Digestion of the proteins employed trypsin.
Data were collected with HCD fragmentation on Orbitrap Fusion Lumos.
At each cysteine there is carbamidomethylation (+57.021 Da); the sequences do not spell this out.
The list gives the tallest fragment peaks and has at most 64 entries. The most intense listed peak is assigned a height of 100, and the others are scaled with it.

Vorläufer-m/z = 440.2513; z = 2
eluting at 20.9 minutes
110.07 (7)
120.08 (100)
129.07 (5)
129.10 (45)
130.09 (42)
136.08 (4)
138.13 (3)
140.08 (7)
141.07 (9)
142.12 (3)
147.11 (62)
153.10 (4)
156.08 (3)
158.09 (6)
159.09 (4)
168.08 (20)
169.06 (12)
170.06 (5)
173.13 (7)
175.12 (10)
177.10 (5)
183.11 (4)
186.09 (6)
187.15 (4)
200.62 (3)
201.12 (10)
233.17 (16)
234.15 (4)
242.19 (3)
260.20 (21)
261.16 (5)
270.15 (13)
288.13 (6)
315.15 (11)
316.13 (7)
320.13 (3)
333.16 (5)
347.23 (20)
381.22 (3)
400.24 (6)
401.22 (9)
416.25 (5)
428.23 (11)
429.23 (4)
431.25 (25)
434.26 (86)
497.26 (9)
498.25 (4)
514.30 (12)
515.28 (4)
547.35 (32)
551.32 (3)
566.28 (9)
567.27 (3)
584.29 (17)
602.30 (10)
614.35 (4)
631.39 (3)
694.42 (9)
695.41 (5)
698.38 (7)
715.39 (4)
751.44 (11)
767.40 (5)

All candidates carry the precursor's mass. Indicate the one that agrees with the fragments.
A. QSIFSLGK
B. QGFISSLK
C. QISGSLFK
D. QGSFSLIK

The peptide is QGFISSLK (B). b and y ions with a match: 3 for A, 9 for B, 3 for C and 5 for D.

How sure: 99%
Fragment ions:
  120.08 immonium F
  129.10 y1-H2O
  130.09 y1-NH3
  147.11 y1
  158.09 a2
  168.08 b2-H2O
  169.06 b2-NH3
  173.13 internal-IS-CO
  183.11 internal-IS-H2O
  186.09 b2
  201.12 internal-IS
  233.17 internal-FI-CO
  242.19 y2-H2O
  260.20 y2
  261.16 internal-FI
  315.15 b3-H2O
  316.13 b3-NH3
  333.16 b3
  347.23 y3
  416.25 y4-H2O
  428.23 b4-H2O
  431.25 precursor-H2O++
  434.26 y4
  547.35 y5
  602.30 b6-H2O
  694.42 y6
  751.44 y7